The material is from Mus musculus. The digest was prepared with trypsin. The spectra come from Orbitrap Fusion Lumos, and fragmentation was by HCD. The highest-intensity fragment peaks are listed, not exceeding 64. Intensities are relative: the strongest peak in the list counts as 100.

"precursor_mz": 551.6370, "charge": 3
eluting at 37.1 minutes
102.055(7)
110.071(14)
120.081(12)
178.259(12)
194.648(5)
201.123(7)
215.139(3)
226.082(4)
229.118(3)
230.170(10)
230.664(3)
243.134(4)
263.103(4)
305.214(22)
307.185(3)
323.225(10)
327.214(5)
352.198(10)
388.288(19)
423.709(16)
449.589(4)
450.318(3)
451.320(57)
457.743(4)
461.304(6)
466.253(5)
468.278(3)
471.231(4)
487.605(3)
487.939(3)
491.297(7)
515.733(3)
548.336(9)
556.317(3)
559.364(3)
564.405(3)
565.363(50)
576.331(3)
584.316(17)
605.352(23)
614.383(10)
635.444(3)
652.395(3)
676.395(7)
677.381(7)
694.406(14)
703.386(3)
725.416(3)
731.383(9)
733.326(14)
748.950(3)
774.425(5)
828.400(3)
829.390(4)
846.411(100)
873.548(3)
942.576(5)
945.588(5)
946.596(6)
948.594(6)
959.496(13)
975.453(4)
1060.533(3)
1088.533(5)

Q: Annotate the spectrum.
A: {"451.320": "y1 +K(+304.21)", "565.363": "y2 +N", "694.406": "y3 +E", "327.214": "b3 +LGR", "584.316": "b5 +QE", "731.383": "b6 +F", "846.411": "b7 +D", "423.709": "b7++", "959.496": "b8 +L", "1088.533": "b9 +E", "548.336": "y2-NH3", "676.395": "y3-H2O", "677.381": "y3-NH3", "828.400": "b7-H2O", "829.390": "b7-NH3", "556.317": "a5", "703.386": "a6", "201.123": "internal DL-CO", "215.139": "internal LE-CO", "229.118": "internal DL", "243.134": "internal LE", "263.103": "internal FD", "471.231": "internal GRQE", "102.055": "imm(E)", "120.081": "imm(F)", "305.214": "cleaved tag"}

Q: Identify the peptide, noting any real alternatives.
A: LGRQEFDLENK(+304.21) (high, 99%)

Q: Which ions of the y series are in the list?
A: y1, y2 and y3.